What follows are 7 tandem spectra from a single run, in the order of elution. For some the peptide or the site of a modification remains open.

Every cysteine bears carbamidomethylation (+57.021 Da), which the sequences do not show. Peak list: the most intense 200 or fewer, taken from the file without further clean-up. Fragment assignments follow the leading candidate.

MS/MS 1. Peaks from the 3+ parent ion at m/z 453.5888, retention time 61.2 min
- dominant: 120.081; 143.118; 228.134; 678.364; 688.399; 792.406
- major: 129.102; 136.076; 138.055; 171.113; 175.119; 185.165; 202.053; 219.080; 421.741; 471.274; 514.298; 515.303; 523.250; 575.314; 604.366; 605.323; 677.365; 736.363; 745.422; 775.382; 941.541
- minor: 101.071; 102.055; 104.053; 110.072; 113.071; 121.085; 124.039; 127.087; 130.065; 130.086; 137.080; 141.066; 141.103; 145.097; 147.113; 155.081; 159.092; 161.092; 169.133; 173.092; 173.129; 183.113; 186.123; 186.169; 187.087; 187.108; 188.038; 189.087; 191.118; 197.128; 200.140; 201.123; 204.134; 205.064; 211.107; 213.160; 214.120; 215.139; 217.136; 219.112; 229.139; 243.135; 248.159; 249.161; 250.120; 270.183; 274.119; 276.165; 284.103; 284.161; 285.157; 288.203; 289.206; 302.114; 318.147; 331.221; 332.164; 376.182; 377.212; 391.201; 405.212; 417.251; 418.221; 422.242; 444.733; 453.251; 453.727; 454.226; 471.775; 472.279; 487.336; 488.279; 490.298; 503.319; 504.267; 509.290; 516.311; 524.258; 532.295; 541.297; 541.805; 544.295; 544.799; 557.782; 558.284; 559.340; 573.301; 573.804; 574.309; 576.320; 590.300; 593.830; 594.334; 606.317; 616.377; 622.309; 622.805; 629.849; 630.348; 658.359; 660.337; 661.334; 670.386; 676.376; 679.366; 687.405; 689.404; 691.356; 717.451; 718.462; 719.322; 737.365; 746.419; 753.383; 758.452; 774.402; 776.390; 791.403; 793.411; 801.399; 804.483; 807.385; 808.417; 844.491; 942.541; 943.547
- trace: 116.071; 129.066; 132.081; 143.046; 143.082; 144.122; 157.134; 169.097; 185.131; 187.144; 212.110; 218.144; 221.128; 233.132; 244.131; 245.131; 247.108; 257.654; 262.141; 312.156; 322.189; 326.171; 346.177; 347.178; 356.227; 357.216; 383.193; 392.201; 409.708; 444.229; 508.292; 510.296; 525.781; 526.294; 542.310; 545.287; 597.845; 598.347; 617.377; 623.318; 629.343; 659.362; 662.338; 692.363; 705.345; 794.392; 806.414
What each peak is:
  102.055 E immonium
  104.053 M immonium
  129.102 y(1)-H2O
  130.086 y(1)-NH3
  147.113 y(1)
  185.165 a(2)
  186.169 a(2) 13C
  200.140 y(3)-NH3^2+
  213.160 b(2)
  270.183 b(3)
  453.251 p^3+
  471.274 y(8)^2+
  471.775 y(8)^2+ 13C
  472.279 y(8)^2+ 13C2
  487.336 y(4)
  573.301 y(10)^2+
  573.804 y(10)^2+ 13C
  574.309 y(10)^2+ 13C2
  597.845 y(11)-CH4SO^2+
  598.347 y(11)-CH4SO^2+ 13C
  616.377 y(5)
  617.377 y(5) 13C
  629.849 y(11)^2+
  630.348 y(11)^2+ 13C
  745.422 y(6)
  746.419 y(6) 13C
  844.491 y(7)
  941.541 y(8)
  942.541 y(8) 13C
  943.547 y(8) 13C2
Call: VLGM(ox)PVEEALRK at M+1
P(correct): 75%
Precursor neutral mass: 1357.745 Da (M+1 peak)

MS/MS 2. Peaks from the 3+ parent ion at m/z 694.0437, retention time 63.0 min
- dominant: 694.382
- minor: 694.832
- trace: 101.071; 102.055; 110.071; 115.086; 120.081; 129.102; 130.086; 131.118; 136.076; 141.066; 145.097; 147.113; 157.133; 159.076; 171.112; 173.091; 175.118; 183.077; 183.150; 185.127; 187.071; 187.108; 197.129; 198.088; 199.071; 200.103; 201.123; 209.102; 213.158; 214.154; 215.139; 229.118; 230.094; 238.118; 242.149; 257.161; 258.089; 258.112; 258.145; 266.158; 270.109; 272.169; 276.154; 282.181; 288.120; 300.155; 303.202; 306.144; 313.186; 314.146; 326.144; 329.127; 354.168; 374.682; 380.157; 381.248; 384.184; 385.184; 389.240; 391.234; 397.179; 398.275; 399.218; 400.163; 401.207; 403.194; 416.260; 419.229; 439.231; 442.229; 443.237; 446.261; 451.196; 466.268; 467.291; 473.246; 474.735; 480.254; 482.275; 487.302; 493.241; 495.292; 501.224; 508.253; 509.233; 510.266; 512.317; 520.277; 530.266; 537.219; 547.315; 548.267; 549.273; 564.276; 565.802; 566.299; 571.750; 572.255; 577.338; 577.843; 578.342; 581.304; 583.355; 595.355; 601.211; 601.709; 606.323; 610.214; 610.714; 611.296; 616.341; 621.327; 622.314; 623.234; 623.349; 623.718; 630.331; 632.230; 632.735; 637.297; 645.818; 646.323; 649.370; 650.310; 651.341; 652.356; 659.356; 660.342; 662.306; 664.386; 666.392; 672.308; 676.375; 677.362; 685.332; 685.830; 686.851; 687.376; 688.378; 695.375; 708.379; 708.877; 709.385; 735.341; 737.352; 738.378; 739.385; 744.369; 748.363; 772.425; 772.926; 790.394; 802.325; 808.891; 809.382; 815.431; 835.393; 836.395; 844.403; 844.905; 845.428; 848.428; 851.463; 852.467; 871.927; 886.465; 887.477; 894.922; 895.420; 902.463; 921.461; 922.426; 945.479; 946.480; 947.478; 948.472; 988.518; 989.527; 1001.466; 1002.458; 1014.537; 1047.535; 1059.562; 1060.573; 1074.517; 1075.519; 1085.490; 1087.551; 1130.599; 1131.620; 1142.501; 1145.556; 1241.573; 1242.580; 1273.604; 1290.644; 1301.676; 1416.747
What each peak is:
  102.055 a(1)
  110.071 H immonium
  136.076 Y immonium
  175.118 y(1)
  201.123 a(2)
  229.118 b(2)
  374.682 y(6)^2+
  399.218 b(4)
  474.735 y(8)^2+
  480.254 y(4)
  611.296 y(5)
  651.341 y(12)-NH3^2+
  664.386 b(6)
  666.392 b(13)^2+
  708.379 y(13)^2+
  708.877 y(13)^2+ 13C
  709.385 y(13)^2+ 13C2
  748.363 y(6)
  772.425 y(14)^2+
  772.926 y(14)^2+ 13C
  835.393 y(7)
  836.395 y(7) 13C
  902.463 b(9)-NH3
  948.472 y(8)
  1047.535 y(9)
  1301.676 y(12)-NH3
Call: EVVAHKPGTLVISHMAYAR at M+1
P(correct): 45%
Precursor neutral mass: 2079.109 Da (M+1 peak)

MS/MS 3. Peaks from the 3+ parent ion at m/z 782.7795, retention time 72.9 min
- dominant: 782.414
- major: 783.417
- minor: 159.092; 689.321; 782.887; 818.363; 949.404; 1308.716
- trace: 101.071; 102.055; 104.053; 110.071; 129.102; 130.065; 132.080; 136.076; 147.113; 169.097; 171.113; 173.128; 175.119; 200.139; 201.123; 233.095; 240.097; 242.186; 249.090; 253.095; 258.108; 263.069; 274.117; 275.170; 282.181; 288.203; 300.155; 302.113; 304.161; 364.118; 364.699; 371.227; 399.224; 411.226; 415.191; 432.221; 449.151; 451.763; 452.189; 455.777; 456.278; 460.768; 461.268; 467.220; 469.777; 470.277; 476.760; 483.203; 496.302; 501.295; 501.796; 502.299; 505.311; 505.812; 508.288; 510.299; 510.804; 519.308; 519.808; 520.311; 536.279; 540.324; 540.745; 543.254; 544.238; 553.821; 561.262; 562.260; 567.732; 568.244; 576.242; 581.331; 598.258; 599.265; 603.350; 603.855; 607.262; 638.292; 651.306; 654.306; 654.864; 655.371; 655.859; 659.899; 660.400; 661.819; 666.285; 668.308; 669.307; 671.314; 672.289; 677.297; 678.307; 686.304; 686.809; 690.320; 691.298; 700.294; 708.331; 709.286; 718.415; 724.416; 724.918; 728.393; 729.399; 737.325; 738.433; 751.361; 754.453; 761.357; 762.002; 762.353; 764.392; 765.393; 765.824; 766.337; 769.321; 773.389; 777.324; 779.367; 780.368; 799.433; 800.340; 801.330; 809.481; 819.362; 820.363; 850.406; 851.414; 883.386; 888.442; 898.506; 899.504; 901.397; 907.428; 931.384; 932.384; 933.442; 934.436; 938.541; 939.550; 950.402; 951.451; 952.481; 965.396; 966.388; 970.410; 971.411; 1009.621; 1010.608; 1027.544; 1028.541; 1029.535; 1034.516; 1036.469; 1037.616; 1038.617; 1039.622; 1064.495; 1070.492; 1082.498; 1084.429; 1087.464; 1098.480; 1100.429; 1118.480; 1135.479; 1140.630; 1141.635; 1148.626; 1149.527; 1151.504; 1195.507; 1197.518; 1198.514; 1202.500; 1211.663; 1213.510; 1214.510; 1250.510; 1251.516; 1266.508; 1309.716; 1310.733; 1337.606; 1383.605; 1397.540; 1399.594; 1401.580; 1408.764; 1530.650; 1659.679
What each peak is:
  101.071 Q immonium
  102.055 E immonium
  129.102 y(1)-H2O
  147.113 y(1)
  275.170 y(2)
  282.181 int PAI
  300.155 int PTT
  364.699 y(6)^2+
  371.227 y(3)-NH3
  399.224 int PTTV
  411.226 int PAIE
  460.768 b(9)-H2O^2+
  461.268 b(9)-H2O^2+ 13C
  469.777 b(9)^2+
  470.277 b(9)^2+ 13C
  510.299 b(10)-H2O^2+
  510.804 b(10)-H2O^2+ 13C
  519.308 b(10)^2+
  519.808 b(10)^2+ 13C
  520.311 b(10)^2+ 13C2
  540.324 b(5)
  581.331 int PAIEVA
  603.350 b(12)^2+
  603.855 b(12)^2+ 13C
  654.864 y(12)^2+
  655.371 y(12)^2+ 13C
  659.899 b(13)^2+
  660.400 b(13)^2+ 13C
  724.416 b(14)^2+
  724.918 b(14)^2+ 13C
  728.393 y(6)
  729.399 y(6) 13C
  738.433 b(7)
  799.433 y(7)
  809.481 b(16)^2+
  898.506 y(8)
  899.504 y(8) 13C
  938.541 b(9)
  939.550 b(9) 13C
  1009.621 a(10)
  1027.544 y(9)
  1028.541 y(9) 13C
  1037.616 b(10)
  1038.617 b(10) 13C
  1039.622 b(10) 13C2
  1140.630 y(10)
  1141.635 y(10) 13C
  1211.663 y(11)
  1308.716 y(12)
  1309.716 y(12) 13C
Call: RGPTKPTTVVPAIEVAPENIQK at M+1
P(correct): 99%
Protein's organism: Rhizobium johnstonii | Precursor neutral mass: 2345.317 Da (M+1 peak) | Order not fixed by the main ion series: R1-K5, P6-T7, T8-V9, P17-I20

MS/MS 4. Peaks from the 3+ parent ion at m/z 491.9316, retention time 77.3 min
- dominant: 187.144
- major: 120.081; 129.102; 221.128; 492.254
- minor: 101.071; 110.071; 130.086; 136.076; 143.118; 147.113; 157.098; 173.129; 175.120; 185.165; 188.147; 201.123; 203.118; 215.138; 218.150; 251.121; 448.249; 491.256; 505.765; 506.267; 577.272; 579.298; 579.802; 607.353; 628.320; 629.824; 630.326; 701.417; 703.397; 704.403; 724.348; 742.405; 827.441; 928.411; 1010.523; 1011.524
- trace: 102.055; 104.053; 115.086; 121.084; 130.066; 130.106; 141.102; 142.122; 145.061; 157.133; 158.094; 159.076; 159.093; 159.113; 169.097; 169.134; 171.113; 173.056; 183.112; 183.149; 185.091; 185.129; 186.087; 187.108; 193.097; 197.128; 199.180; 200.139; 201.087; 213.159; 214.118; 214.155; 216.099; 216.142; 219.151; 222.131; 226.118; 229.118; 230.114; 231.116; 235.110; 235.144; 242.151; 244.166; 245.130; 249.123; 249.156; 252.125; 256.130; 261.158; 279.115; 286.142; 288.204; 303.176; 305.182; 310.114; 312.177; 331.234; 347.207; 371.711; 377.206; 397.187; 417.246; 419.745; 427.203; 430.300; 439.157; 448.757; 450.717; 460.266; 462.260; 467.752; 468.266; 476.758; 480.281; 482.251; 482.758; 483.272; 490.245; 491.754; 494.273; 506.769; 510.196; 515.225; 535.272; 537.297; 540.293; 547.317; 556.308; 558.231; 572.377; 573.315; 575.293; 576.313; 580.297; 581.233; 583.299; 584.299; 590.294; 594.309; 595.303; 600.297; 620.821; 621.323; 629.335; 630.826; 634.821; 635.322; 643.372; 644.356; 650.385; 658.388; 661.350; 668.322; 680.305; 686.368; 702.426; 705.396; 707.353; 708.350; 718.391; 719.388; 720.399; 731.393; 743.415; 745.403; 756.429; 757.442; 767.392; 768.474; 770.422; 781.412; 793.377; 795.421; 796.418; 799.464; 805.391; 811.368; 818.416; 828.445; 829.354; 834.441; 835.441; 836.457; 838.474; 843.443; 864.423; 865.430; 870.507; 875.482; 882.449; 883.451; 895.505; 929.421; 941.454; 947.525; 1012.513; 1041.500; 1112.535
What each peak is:
  102.055 E immonium
  110.071 H immonium
  120.081 F immonium
  121.084 F immonium 13C
  129.102 y(1)-H2O
  130.086 y(1)-NH3
  130.106 y(1)-H2O 13C
  143.118 int AV-CO
  145.061 int N(deam)G-CO
  147.113 y(1)
  157.133 int LA-CO
  171.113 int AV
  173.056 int N(deam)G
  185.129 int LA
  185.165 int VL-CO
  187.144 a(2)
  188.147 a(2) 13C
  197.128 b(2)-H2O
  200.139 y(2)-H2O
  201.087 int EA
  201.123 y(2)-NH3
  213.159 int VL
  215.138 b(2)
  216.142 b(2) 13C
  218.150 y(2)
  219.151 y(2) 13C
  221.128 int TF-CO
  222.131 int TF-CO 13C
  242.151 int AAV
  249.123 int TF
  310.114 int N(deam)GH
  331.234 y(3)
  419.745 y(8)^2+
  430.300 y(4)
  439.157 int N(deam)GHE
  448.249 y(9)^2+
  505.765 y(10)^2+
  506.267 y(10)^2+ 13C
  506.769 y(10)^2+ 13C2
  572.377 y(6)
  579.298 y(11)^2+
  579.802 y(11)^2+ 13C
  620.821 y(12)-H2O^2+
  621.323 y(12)-H2O^2+ 13C
  628.320 b(12)^2+
  629.824 y(12)^2+
  630.326 y(12)^2+ 13C
  630.826 y(12)^2+ 13C2
  686.368 y(13)^2+
  701.417 y(7)
  702.426 y(7) 13C
  838.474 y(8)
  895.505 y(9)
  1010.523 y(10)
  1011.524 y(10) 13C
Call: TLTFN(deam)GHEAAVLAK at M+1
P(correct): 90%
Precursor neutral mass: 1472.773 Da (M+1 peak) | Order not fixed by the main ion series: none

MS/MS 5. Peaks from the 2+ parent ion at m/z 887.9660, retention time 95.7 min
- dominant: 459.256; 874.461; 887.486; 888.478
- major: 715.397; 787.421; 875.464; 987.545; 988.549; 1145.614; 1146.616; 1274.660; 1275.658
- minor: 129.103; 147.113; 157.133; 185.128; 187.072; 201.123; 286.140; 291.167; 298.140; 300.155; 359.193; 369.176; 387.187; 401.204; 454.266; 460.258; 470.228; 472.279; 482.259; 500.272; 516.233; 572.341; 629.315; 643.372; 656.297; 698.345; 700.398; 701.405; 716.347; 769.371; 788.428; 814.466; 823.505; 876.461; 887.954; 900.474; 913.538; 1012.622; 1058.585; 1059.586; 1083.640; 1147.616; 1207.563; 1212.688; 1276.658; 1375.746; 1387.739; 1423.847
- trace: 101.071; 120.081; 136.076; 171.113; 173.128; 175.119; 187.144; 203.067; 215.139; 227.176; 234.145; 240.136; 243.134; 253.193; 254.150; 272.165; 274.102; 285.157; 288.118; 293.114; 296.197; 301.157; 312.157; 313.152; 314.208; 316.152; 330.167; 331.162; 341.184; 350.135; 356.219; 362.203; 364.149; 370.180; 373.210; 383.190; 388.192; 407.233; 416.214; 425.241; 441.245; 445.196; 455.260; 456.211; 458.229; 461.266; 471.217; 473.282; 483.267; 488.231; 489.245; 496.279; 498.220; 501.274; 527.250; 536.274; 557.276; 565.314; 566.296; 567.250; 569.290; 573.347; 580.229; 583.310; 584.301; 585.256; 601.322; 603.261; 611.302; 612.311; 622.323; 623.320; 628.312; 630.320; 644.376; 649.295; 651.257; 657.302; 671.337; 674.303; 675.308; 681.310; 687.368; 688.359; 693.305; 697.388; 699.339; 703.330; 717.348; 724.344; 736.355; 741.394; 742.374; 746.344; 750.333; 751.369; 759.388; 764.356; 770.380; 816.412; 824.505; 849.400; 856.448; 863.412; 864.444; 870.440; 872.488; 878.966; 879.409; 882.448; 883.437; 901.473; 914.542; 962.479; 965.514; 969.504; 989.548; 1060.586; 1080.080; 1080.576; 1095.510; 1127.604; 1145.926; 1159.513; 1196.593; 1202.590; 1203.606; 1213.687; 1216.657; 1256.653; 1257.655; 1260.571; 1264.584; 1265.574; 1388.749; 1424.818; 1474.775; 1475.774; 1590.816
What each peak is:
  129.103 y(1)-H2O
  147.113 y(1)
  157.133 a(2)
  173.128 int SI-CO
  185.128 b(2)
  187.072 int AD
  201.123 int SI
  203.067 int DS
  215.139 int IE-CO
  234.145 y(2)
  243.134 int IE
  274.102 int ADS
  288.118 int ESA
  291.167 y(3)
  298.140 int DSI-H2O
  300.155 b(3)
  301.157 b(3) 13C
  312.157 int SIE-H2O
  313.152 int PAGS
  316.152 int DSI
  330.167 int SIE
  359.193 a(4)
  362.203 y(4)
  369.176 b(4)-H2O
  370.180 b(4)-H2O 13C
  387.187 b(4)
  388.192 b(4) 13C
  401.204 int IESA
  441.245 y(5)-H2O
  445.196 int DSIE
  459.256 y(5)
  460.258 y(5) 13C
  461.266 y(5) 13C2
  472.279 a(5)
  473.282 a(5) 13C
  482.259 b(5)-H2O
  500.272 b(5)
  501.274 b(5) 13C
  572.341 y(6)
  573.347 y(6) 13C
  601.322 a(6)
  611.302 b(6)-H2O
  612.311 b(6)-H2O 13C
  629.315 b(6)
  630.320 b(6) 13C
  643.372 y(7)
  644.376 y(7) 13C
  700.398 y(8)
  701.405 y(8) 13C
  716.347 b(7)
  717.348 b(7) 13C
  769.371 b(8)-H2O
  770.380 b(8)-H2O 13C
  856.448 y(10)-H2O
  874.461 y(10)
  875.464 y(10) 13C
  876.461 y(10) 13C2
  882.448 b(9)-H2O
  900.474 b(9)
  901.473 b(9) 13C
  987.545 y(11)
  988.549 y(11) 13C
  989.548 y(11) 13C2
  1058.585 y(12)
  1059.586 y(12) 13C
  1060.586 y(12) 13C2
  1127.604 y(13)-H2O
  1145.614 y(13)
  1146.616 y(13) 13C
  1147.616 y(13) 13C2
  1202.590 b(13)
  1256.653 y(14)-H2O
  1257.655 y(14)-H2O 13C
  1274.660 y(14)
  1275.658 y(14) 13C
  1276.658 y(14) 13C2
  1387.739 y(15)
  1388.749 y(15) 13C
  1474.775 y(16)
  1475.774 y(16) 13C
Call: LADSIESAISSGALPAGSK at M+1
P(correct): 99%
Precursor neutral mass: 1773.917 Da (M+1 peak) | Order not fixed by the main ion series: L1-A2

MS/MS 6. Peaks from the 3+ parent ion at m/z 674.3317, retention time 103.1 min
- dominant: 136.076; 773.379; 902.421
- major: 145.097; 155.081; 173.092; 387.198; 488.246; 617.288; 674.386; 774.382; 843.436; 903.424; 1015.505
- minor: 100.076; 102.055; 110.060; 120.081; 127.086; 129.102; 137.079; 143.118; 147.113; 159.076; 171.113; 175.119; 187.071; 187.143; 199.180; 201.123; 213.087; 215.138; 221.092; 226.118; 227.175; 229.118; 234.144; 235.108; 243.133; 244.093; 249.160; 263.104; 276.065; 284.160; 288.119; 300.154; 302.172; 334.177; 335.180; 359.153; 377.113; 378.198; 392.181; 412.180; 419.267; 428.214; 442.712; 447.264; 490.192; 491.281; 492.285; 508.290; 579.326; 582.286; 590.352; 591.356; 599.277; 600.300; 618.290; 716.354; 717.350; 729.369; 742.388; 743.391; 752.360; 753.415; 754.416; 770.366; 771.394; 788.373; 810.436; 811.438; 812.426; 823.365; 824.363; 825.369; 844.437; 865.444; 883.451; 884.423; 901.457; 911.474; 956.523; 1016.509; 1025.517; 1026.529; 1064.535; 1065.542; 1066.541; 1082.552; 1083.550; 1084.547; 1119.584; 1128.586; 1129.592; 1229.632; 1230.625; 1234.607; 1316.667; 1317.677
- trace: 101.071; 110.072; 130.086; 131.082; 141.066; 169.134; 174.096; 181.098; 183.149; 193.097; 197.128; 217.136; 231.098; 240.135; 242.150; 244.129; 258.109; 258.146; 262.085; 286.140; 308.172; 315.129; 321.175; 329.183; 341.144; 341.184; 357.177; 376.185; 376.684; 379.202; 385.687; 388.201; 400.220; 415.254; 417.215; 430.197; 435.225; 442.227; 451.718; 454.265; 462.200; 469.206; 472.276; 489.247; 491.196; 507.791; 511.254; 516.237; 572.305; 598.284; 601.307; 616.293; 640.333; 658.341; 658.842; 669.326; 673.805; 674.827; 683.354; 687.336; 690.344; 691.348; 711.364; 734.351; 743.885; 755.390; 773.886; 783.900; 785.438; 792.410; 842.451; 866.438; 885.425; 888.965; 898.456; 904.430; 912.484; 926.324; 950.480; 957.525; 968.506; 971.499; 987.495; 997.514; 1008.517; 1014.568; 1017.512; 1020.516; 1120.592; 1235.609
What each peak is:
  129.102 y(1)-H2O
  130.086 y(1)-NH3
  136.076 Y immonium
  137.079 Y immonium 13C
  143.118 a(2)
  147.113 y(1)
  171.113 b(2)
  234.144 y(2)
  321.175 y(3)
  334.177 b(3)
  335.180 b(3) 13C
  378.198 y(4)
  379.202 y(4) 13C
  419.267 a(4)
  447.264 b(4)
  491.281 y(5)
  492.285 y(5) 13C
  590.352 y(6)
  591.356 y(6) 13C
  753.415 y(7)
  754.416 y(7) 13C
  810.436 y(8)
  811.438 y(8) 13C
  823.365 b(7)
  824.363 b(7) 13C
  825.369 b(7) 13C2
  911.474 y(9)
  912.484 y(9) 13C
  968.506 y(10)
  1025.517 y(11)
  1026.529 y(11) 13C
  1064.535 y(12)-H2O
  1065.542 y(12)-H2O 13C
  1066.541 y(12)-H2O 13C2
  1082.552 y(12)
  1083.550 y(12) 13C
  1084.547 y(12) 13C2
Call: IGYLTCDIGGGTGYVLGSSK at M+3
P(correct): 90%
Precursor neutral mass: 2019.973 Da (M+3 peak) | Order not fixed by the main ion series: I1-G2, T5-D7

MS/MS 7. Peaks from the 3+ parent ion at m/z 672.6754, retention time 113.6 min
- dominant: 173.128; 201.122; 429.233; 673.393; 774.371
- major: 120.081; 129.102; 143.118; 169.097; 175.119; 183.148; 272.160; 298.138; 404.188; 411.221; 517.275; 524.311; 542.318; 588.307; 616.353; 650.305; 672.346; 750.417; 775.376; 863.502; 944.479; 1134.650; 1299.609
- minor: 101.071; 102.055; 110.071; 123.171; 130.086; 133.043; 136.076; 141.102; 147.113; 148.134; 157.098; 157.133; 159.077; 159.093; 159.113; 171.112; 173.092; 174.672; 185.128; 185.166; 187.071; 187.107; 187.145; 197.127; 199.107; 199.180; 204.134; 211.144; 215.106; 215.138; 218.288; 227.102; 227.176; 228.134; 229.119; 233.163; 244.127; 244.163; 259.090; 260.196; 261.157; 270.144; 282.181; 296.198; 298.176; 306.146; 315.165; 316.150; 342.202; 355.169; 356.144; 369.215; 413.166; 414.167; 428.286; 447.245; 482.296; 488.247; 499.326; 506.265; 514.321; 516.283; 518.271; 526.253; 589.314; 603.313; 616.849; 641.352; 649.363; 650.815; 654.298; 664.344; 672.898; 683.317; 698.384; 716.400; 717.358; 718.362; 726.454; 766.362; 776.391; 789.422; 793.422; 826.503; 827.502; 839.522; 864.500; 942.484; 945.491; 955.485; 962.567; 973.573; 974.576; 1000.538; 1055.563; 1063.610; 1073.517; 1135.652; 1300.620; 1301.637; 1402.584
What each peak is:
  102.055 E immonium
  120.081 F immonium
  173.128 a(2)
  175.119 y(1)
  201.122 b(2)
  228.134 int GLG
  244.163 a(3)
  272.160 b(3)
  298.176 int SPI
  306.146 int AFS
  356.144 int PEE
  404.188 y(3)
  413.166 int PEEG
  414.167 int PEEG 13C
  488.247 b(5)-H2O
  506.265 b(5)
  517.275 y(4)
  526.253 int PEEGL
  588.307 y(5)
  589.314 y(5) 13C
  603.313 b(6)
  650.305 y(12)^2+
  698.384 b(7)-H2O
  716.400 b(7)
  717.358 y(6)
  718.362 y(6) 13C
  774.371 y(7)
  775.376 y(7) 13C
  942.484 b(9)
  944.479 y(9)
  945.491 y(9) 13C
  955.485 y(18)-H2O^2+
  1073.517 y(10)
  1299.609 y(12)
  1300.620 y(12) 13C
Call: SIAFSPIPEEGLGEAINDR at M+1
P(correct): 99%
Precursor neutral mass: 2015.004 Da (M+1 peak) | Order not fixed by the main ion series: S1-I2, F4-S5, P8-E9, G11-L12, N17-D18

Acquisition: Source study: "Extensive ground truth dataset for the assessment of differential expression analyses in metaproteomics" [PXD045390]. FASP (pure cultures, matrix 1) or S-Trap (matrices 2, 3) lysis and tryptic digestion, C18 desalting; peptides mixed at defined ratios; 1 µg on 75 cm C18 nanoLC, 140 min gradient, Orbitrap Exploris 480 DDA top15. Proteins were cut into peptides with trypsin. These are HCD spectra acquired on Orbitrap Exploris 480.